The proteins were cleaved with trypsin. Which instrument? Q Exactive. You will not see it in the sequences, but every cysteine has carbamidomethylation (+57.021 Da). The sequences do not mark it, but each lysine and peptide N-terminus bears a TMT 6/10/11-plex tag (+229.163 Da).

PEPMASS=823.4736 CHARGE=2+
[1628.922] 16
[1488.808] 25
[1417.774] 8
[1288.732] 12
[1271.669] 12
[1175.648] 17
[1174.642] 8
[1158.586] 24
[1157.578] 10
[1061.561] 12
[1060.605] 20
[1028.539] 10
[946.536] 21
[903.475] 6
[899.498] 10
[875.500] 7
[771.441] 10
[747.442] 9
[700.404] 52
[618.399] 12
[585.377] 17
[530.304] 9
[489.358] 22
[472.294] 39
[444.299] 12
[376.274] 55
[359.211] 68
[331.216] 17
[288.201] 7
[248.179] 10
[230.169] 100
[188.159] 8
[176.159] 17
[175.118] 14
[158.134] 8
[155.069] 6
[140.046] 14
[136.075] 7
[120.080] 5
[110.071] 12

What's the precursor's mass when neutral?
The value is 1644.933 Da, the product of (m/z − 1.00728) and 2.

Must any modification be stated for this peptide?
No reportable modification.

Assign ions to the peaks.
y1 at 376.274; y2 at 489.358; y3 at 618.399; y4 at 747.442; y5 at 875.500; y6 at 946.536; y7 at 1061.561; y8 at 1174.642; b1 at 359.211; b2 at 472.294; b3 at 585.377; b4 at 700.404; b5 at 771.441; b6 at 899.498; b7 at 1028.539; b8 at 1157.578; a1 at 331.216; a2 at 444.299; cleaved tag at 230.169

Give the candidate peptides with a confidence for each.
EILDAQEEIK, probability 0.99